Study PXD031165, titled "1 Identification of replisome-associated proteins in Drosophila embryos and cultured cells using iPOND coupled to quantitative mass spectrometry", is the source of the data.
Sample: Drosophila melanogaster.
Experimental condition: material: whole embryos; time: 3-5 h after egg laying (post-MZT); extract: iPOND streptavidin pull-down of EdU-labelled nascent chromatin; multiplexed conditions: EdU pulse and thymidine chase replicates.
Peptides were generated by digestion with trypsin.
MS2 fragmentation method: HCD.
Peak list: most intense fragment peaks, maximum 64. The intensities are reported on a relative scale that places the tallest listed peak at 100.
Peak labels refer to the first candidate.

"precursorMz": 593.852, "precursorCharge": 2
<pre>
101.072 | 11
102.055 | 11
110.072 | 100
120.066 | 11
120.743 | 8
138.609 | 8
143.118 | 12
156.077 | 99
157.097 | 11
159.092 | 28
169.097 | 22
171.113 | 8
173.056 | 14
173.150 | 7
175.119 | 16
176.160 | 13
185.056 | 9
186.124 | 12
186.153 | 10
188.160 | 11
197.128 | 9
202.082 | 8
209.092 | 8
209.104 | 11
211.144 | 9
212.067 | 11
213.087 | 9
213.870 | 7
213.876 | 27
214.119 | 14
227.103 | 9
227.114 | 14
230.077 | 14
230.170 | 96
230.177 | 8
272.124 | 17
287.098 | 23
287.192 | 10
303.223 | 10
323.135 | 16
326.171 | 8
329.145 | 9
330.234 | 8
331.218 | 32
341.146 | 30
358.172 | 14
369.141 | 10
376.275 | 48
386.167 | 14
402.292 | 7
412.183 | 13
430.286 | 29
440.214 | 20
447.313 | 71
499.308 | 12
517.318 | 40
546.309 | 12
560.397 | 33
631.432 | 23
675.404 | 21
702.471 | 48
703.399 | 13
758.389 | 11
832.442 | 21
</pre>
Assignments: 376.28 (y1+) | 447.31 (y2+) | 560.40 (y3+) | 631.43 (y4+) | 702.47 (y5+) | 157.10 (b2+) | 272.12 (b3+) | 386.17 (b4+) | 430.29 (y2-NH3+) | 369.14 (b4-NH3+) | 358.17 (a4+) | 287.10 (internal GDN) | 329.15 (internal DNV) | 230.17 (intact tag)
Possible peptides:
#1 VGDNVAALAK[TMT6plex]	99%
PTMs: a TMT 6/10/11-plex tag on K10
Formula: C49[13C]4H92N13[15N]O16
Cleavages seen: 8 of 9
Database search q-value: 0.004
Source protein: SAGA-associated factor 29kDa (Sgf29, Q9W2I4)
Protein positions: 143-152